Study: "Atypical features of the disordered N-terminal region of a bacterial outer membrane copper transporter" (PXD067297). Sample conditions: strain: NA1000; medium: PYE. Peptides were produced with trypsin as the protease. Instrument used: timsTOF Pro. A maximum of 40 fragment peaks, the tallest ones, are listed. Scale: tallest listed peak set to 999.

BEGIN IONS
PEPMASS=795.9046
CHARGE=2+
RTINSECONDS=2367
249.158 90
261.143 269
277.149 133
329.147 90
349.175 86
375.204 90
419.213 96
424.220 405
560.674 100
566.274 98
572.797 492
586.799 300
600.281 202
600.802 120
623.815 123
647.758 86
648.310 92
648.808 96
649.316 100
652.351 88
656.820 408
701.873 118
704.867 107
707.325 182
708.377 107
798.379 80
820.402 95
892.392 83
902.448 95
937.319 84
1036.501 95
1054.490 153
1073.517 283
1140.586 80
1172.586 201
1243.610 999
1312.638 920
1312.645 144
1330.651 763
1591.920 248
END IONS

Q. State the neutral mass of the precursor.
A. From (m/z − 1.00728) × 2 we get 1589.795 Da.

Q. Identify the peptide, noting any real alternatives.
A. IYFLNGHGGNVASIE
Certainty: strong, 90%

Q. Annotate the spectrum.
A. 261.14 = y2, 419.21 = y4, 1054.49 = y11, 277.15 = b2, 424.22 = b3, 708.38 = b6, 902.45 = b8, 1073.52 = b10, 1172.59 = b11, 586.80 = b11^2+, 1243.61 = b12, 1330.65 = b13, 1036.50 = y11-H2O, 648.81 = y13-H2O^2+, 649.32 = y13-NH3^2+, 1312.65 = b13-H2O, 656.82 = b13-H2O^2+, 249.16 = a2, 375.20 = int. FLN

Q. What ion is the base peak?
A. Assignment for m/z 1243.610: b12, i.e. the first 12 residues (IYFLNGHGGNVA), charge 1+.

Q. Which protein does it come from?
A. Creatinine amidohydrolase family protein (CCNA_03693, A0A0H3CFN8), residues 106 to 120.

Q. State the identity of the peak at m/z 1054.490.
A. At m/z 1054.490: y11, corresponding to the last 11 residues (NGHGGNVASIE), charge 1+.

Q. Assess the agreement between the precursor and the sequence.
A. Expected m/z 795.8992; deviation +6.8 ppm.